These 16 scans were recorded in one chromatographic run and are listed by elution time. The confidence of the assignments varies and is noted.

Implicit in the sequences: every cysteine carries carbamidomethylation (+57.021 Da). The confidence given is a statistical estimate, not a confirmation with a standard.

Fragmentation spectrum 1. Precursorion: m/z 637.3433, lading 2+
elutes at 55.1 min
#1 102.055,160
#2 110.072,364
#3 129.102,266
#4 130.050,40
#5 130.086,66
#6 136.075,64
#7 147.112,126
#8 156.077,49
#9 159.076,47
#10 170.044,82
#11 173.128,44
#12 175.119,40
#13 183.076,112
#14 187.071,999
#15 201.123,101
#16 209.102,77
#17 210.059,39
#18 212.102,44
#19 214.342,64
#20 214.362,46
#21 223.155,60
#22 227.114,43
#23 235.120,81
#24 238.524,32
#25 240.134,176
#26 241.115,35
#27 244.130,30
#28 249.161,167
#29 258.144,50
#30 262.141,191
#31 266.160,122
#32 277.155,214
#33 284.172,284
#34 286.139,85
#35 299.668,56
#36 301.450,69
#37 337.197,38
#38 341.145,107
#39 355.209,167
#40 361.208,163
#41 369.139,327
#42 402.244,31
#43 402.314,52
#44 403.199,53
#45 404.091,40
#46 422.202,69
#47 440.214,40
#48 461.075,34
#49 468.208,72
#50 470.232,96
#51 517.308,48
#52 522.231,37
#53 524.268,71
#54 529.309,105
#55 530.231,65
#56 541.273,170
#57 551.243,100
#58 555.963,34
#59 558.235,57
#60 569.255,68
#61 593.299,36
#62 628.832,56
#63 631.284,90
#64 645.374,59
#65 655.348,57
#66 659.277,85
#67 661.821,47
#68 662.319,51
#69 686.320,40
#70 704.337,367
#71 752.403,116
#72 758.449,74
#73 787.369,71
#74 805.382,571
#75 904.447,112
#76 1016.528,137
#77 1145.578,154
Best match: KEEELQAALSR
Reliability: 90%
Interpreted peaks:
240.134: b2-18
541.273: b10-18^2
102.055: imm(E)
1145.578: y10
1016.528: y9
758.449: y7
628.832: precursor-17^2
258.144: b2
517.308: y5
175.119: y1
241.115: b2-17

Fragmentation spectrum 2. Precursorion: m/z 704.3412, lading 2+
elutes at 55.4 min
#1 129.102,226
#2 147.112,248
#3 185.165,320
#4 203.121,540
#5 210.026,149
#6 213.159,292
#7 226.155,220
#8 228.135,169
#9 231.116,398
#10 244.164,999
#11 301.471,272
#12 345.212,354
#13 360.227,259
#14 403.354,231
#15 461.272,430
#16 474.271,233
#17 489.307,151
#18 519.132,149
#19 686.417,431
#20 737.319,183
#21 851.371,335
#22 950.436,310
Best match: VMVQVNTSGEESK
Reliability: 90%
Interpreted peaks:
203.121: a2
231.116: b2
851.371: y8
950.436: y9
147.112: y1
129.102: y1-18
737.319: y7

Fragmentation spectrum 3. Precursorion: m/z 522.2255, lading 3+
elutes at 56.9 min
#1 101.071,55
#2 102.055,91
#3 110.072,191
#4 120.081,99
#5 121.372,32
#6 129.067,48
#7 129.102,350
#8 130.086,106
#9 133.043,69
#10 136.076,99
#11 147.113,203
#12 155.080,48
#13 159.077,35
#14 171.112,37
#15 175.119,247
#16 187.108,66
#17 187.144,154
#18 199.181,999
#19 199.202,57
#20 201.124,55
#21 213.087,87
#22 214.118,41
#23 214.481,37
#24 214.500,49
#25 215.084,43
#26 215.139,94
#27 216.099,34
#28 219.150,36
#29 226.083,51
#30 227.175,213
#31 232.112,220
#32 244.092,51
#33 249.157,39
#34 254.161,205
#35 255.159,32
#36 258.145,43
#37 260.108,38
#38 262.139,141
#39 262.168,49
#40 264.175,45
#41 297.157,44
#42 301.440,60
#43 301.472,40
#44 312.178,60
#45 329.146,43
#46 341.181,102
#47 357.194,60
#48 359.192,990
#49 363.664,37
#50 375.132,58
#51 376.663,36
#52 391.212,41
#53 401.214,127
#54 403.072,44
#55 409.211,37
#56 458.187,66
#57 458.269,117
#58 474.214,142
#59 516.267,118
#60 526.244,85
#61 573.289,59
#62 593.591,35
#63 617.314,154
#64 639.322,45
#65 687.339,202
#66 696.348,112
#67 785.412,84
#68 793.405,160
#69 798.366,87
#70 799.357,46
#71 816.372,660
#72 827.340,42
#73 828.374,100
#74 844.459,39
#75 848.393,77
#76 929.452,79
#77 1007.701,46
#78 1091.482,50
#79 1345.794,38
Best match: CVDVNECATGFHR
Reliability: 99%
Interpreted peaks:
175.119: y1
232.112: a2
110.072: imm(H)
617.314: y5
516.267: y4
120.081: imm(F)
102.055: imm(E)
848.393: y7
133.043: a1
312.178: y2
375.132: b3
1091.482: y9
260.108: b2

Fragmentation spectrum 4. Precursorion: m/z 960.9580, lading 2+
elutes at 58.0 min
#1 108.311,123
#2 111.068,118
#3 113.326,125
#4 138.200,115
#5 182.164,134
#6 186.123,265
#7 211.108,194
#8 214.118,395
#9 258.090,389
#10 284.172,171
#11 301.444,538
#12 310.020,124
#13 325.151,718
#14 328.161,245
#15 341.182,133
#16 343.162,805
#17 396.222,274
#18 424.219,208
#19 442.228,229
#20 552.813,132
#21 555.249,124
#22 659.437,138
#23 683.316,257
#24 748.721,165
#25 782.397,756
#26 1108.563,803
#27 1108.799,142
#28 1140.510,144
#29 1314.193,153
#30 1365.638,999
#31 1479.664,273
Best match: EVNVNPCPTQPCQLHK
Reliability: 90%
Interpreted peaks:
1365.638: y11
343.162: b3
1108.563: y9
782.397: y6
325.151: b3-18
214.118: int. VN
258.090: int. PC
1479.664: y12
186.123: int. VN-28
683.316: y11^2
328.161: int. NVN
442.228: b4
424.219: b4-18
211.108: b2-18
284.172: y2

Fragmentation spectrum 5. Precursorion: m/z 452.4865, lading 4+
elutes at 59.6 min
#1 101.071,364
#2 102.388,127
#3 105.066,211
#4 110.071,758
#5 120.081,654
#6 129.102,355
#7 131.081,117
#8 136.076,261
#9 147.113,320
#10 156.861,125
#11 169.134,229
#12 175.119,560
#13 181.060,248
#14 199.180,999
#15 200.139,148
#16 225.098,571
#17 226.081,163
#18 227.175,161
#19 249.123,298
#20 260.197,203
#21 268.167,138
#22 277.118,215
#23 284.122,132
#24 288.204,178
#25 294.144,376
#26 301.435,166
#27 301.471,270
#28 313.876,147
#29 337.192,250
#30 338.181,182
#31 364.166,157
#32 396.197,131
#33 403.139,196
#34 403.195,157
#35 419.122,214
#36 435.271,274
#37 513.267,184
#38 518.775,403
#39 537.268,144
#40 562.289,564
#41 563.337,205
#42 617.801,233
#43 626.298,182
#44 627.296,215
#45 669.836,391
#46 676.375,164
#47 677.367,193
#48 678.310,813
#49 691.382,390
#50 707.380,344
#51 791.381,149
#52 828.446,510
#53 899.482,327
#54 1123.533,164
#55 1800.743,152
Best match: QNLLSQSHAHQQFLR
Reliability: 90%
Interpreted peaks:
199.180: int. LL-28
110.071: imm(H)
120.081: imm(F)
225.098: b2-18
562.289: y9^2
175.119: y1
828.446: y6
518.775: y8^2
669.836: y11^2
691.382: y5
101.071: a1
899.482: y7
435.271: y3
617.801: y10-17^2
338.181: b3-18
288.204: y2
226.081: b2-17
227.175: int. LL

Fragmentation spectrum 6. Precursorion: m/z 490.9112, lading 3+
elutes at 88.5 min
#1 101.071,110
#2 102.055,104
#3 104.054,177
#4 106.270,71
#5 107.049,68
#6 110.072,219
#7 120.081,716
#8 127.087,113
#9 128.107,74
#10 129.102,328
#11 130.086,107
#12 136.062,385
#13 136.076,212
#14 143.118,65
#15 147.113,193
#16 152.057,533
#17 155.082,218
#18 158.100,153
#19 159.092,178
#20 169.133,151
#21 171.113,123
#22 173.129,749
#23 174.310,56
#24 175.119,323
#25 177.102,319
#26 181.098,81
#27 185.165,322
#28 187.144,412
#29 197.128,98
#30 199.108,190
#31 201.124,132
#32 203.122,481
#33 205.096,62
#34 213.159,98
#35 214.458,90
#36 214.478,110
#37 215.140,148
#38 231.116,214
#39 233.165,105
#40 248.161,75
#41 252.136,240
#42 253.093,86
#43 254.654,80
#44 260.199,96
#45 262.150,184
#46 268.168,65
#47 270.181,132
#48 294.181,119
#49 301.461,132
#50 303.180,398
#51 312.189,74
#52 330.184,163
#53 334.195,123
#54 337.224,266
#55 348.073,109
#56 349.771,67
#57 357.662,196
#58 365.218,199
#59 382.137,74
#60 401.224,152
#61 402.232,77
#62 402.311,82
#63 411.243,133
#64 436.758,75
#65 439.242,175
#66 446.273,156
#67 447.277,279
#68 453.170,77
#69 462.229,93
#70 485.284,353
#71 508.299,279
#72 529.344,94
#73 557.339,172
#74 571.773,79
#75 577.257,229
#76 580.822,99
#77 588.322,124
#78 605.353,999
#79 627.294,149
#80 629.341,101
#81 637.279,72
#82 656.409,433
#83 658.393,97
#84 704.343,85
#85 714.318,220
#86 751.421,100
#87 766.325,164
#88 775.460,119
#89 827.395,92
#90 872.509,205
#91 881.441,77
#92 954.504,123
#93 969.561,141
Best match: SLQSDLLHDAESR
Reliability: 99%
Interpreted peaks:
173.129: a2
175.119: y1
577.257: y5
714.318: y6
110.072: imm(H)
357.662: y6^2
262.150: y2
627.294: b6-17
201.124: b2
101.071: imm(Q)
102.055: imm(E)
462.229: y4
827.395: y7
571.773: y10^2

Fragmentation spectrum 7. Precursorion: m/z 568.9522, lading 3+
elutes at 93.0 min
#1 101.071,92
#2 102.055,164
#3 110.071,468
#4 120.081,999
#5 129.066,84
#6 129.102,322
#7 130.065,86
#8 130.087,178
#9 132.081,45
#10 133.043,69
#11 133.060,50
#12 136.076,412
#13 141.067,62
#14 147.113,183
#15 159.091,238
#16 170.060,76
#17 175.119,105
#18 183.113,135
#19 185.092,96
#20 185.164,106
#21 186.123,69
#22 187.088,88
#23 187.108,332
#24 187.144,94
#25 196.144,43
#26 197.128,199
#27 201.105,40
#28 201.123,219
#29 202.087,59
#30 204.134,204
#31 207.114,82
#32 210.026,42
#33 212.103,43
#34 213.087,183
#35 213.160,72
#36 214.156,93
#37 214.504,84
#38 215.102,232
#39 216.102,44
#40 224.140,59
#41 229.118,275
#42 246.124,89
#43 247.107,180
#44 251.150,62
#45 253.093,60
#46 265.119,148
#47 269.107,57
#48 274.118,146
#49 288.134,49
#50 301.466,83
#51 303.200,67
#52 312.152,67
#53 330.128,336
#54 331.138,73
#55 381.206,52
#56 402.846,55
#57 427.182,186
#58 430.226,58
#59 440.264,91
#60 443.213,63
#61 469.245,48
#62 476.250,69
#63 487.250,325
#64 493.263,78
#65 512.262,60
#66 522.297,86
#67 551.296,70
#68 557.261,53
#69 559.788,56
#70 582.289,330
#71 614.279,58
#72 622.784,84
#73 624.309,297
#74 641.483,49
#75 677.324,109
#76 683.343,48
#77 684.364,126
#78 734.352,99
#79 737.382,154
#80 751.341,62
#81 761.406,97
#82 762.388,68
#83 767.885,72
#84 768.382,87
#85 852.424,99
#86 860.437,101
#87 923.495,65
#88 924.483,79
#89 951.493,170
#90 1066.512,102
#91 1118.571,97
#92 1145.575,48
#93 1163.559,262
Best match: IDVDVPDVDIHGPEGK
Reliability: 99%
Interpreted peaks:
110.071: imm(H)
330.128: int. DVD
187.108: y2-17
582.289: y11^2
487.250: y5
129.102: y1-18
624.309: y6
229.118: b2
1163.559: y11
201.123: a2
204.134: y2
427.182: int. DVPD
147.113: y1
130.087: y1-17
951.493: y9
102.055: imm(E)
737.382: y7
677.324: int. PDVDIH
1066.512: y10
852.424: y8
186.123: y2-18
476.250: y9^2
443.213: b4
430.226: y4
1145.575: y11-18
469.245: y5-18

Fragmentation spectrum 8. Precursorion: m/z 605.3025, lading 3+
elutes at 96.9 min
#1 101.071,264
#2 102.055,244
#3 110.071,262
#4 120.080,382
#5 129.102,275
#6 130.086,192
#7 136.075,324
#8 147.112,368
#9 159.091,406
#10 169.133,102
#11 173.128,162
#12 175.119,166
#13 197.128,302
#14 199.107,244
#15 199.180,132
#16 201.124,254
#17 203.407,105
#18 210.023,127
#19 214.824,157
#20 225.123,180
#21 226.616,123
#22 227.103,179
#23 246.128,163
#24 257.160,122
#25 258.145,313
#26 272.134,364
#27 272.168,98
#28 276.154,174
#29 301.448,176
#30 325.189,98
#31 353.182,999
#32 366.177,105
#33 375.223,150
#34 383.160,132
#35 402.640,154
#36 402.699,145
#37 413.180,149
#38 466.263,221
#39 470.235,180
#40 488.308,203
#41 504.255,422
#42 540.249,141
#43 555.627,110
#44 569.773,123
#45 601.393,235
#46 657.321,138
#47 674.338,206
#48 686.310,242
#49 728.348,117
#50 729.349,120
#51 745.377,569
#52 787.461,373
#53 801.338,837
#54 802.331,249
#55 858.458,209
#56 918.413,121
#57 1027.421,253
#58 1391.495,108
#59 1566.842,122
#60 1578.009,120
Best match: RDPTSEDPEWILVEK
Reliability: 99%
Interpreted peaks:
801.338: b7
159.091: imm(W)
787.461: y6
147.112: y1
272.134: b2
258.145: y2-18
129.102: y1-18
1027.421: b9
102.055: imm(E)
686.310: b6
601.393: y5
488.308: y4
130.086: y1-17
470.235: b4
276.154: y2
375.223: y3
413.180: int. PEW
540.249: b5-17
226.616: b4-18^2

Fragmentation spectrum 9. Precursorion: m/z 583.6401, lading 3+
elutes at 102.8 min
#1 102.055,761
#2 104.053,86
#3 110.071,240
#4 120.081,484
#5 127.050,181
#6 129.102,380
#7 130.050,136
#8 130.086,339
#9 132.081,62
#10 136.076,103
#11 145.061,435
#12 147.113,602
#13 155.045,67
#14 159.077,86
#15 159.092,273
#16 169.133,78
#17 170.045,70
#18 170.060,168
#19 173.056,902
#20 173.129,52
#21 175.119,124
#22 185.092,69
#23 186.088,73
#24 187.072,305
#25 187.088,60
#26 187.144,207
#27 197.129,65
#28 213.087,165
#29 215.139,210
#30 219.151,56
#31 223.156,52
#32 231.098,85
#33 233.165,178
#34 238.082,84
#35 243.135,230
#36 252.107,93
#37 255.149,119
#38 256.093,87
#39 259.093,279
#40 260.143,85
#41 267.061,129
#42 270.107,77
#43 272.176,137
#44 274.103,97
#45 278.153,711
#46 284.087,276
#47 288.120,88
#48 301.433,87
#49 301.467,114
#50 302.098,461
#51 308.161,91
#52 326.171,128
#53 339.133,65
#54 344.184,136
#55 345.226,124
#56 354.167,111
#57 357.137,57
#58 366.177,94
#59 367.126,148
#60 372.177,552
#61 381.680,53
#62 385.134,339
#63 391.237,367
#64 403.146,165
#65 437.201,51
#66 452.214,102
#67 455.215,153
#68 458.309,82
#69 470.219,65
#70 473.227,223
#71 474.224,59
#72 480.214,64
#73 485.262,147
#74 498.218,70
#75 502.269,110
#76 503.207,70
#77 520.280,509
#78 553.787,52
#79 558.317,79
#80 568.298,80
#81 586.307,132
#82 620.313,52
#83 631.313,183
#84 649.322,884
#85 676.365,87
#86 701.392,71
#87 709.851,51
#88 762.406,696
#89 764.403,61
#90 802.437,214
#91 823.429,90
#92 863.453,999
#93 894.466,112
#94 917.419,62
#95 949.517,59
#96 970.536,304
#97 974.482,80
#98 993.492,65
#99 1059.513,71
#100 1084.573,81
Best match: WIDIHNPATNELIGR
Reliability: 90%
Interpreted peaks:
102.055: imm(E)
970.536: y9
159.092: imm(W)
110.071: imm(H)
802.437: y7
272.176: a2
175.119: y1
345.226: y3
458.309: y4
1084.573: y10
701.392: y6
381.680: b6-17^2

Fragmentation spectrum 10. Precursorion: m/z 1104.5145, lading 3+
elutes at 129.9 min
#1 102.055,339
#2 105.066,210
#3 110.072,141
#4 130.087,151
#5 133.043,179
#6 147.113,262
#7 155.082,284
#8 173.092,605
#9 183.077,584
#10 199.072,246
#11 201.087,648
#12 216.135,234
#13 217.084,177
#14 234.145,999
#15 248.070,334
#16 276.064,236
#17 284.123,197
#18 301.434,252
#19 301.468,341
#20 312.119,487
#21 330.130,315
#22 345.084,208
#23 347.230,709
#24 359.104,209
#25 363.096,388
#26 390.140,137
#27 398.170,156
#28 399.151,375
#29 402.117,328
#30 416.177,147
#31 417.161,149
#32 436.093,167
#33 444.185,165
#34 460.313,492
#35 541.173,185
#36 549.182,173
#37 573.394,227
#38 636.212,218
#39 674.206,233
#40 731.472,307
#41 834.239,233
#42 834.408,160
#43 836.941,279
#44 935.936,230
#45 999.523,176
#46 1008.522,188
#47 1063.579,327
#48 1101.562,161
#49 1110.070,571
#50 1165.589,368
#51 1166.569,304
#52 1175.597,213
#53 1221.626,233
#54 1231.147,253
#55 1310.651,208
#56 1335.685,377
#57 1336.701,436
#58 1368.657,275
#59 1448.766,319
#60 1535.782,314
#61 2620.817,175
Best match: EAESCDCLQGFQLTHSLGGGTGSGMGTLLISK
Reliability: 99%
Interpreted peaks:
234.145: y2
347.230: y3
201.087: b2
173.092: a2
183.077: b2-18
1110.070: y23^2
460.313: y4
312.119: b3-18
363.096: int. SCD
1335.685: y15
399.151: b4-18
1165.589: y24-17^2
102.055: a1
248.070: int. SC
1063.579: y11
1448.766: y16
330.130: b3
1535.782: y17
731.472: y7
836.941: y18^2
147.113: y1
199.072: int. ES-18
276.064: int. CD
216.135: y2-18
674.206: b6-18
1221.626: y25-18^2
834.239: b7-18
573.394: y5
345.084: int. SCD-18
1310.651: y26^2
133.043: imm(C(cam))
217.084: int. ES
999.523: y21-17^2
549.182: int. CDCL
436.093: int. CDC
1101.562: y23-17^2
130.087: y1-17
417.161: b4
110.072: imm(H)

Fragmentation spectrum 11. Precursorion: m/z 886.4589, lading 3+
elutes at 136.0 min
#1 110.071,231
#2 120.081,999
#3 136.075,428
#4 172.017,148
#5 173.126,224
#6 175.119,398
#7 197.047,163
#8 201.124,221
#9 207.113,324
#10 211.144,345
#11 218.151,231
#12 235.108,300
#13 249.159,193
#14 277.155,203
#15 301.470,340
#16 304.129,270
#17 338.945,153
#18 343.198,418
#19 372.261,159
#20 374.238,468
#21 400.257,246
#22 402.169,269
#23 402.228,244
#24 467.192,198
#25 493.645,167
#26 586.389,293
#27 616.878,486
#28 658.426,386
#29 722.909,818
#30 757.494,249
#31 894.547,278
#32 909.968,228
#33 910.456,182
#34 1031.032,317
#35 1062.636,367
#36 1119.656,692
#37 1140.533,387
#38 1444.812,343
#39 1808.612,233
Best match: ISFSYAGLSGDDPDLGPAHVVTVIAR
Reliability: 90%
Interpreted peaks:
120.081: imm(F)
722.909: y14^2
1119.656: y11
616.878: y12^2
136.075: imm(Y)
175.119: y1
658.426: y6
1062.636: y10
1444.812: y14
207.113: int. SF-28
235.108: int. SF
894.547: y8
757.494: y7
110.071: imm(H)
909.968: y18^2
173.126: a2
201.124: b2

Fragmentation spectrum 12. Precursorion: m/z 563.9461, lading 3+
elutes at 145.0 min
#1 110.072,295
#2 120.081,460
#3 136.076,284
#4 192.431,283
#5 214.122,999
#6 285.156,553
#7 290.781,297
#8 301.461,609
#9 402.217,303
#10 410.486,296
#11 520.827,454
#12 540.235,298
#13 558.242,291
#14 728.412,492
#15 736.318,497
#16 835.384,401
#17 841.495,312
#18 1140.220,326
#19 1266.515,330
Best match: ELADEIALVDVMEDK
Reliability: 60%
Interpreted peaks:
736.318: y6
835.384: y7
540.235: b5-18
558.242: b5

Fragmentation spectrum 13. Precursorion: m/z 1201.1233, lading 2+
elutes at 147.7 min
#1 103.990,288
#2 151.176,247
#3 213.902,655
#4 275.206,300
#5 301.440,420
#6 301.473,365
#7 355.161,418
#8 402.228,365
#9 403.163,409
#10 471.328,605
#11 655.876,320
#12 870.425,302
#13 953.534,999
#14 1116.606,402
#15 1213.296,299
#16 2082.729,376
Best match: DGTVLCELINGLYPEGQAPVKK
Reliability: 60%
Interpreted peaks:
953.534: y9
471.328: y4
355.161: b4-18
403.163: int. LCE
1116.606: y10
275.206: y2

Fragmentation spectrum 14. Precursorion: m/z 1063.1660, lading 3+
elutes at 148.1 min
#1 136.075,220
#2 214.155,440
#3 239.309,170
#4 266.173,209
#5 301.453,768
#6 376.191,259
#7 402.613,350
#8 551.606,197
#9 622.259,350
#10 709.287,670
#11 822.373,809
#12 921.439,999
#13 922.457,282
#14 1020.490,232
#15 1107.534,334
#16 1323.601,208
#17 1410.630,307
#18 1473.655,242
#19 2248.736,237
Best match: QLYEEEIREMQSQISDTSVVLSMDNSR
Reliability: 90%
Interpreted peaks:
921.439: y8
822.373: y7
709.287: y6
214.155: a2
622.259: y5
1107.534: y10
1410.630: y13
376.191: y3
1473.655: y25^2
1020.490: y9
136.075: imm(Y)
1323.601: y12

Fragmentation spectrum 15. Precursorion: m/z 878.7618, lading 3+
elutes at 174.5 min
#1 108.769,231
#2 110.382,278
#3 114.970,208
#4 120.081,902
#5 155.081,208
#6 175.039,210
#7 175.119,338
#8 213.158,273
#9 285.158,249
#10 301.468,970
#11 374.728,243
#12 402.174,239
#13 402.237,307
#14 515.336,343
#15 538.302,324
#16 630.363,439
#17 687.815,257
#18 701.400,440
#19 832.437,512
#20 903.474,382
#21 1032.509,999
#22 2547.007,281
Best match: LALADAGDTVEDANFVEAMADAGVLR
Reliability: 90%
Interpreted peaks:
1032.509: y10
120.081: imm(F)
832.437: y8
701.400: y7
630.363: y6
903.474: y9
515.336: y5
175.119: y1

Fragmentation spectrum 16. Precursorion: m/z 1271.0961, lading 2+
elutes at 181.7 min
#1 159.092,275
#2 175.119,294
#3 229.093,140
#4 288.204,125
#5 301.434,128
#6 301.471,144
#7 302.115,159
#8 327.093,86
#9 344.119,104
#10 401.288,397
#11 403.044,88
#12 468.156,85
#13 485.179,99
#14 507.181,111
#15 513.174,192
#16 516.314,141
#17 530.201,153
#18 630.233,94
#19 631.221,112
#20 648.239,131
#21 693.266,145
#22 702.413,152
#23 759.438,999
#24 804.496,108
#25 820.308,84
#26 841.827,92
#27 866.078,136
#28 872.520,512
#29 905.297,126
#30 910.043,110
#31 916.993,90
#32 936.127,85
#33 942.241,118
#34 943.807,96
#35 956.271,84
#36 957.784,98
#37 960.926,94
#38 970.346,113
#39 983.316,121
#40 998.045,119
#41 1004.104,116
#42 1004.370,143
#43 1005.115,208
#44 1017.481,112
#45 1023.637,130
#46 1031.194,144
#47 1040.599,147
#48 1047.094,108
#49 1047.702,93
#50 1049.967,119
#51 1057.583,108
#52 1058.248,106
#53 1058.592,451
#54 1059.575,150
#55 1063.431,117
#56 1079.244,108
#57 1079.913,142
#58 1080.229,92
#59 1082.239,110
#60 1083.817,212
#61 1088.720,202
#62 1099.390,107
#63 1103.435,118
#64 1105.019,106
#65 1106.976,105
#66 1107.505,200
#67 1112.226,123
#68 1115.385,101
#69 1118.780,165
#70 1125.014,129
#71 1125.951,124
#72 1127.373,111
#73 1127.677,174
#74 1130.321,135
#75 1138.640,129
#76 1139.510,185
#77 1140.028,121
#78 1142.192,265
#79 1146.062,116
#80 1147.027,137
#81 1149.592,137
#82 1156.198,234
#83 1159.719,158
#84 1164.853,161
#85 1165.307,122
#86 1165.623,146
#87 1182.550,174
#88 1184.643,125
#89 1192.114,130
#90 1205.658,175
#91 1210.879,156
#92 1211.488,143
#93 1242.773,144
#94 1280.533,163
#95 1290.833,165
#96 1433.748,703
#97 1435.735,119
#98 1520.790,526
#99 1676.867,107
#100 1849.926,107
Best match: WDNNYGDGVSPMFWIGSVDILR
Reliability: 99%
Interpreted peaks:
759.438: y7
1433.748: y12
1520.790: y13
872.520: y8
1058.592: y9
401.288: y3
175.119: y1
159.092: imm(W)
513.174: b4-17
1205.658: y10
302.115: b2
530.201: b4
702.413: y6
1040.599: y9-18
693.266: b5
1004.370: b9-17
516.314: y4
905.297: b8-17
288.204: y2
507.181: int. DNNY
1676.867: y15
344.119: int. DNN

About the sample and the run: Species of origin: Sus scrofa domesticus. The digesting enzyme was trypsin. Spectra were recorded on Q Exactive HF using HCD fragmentation.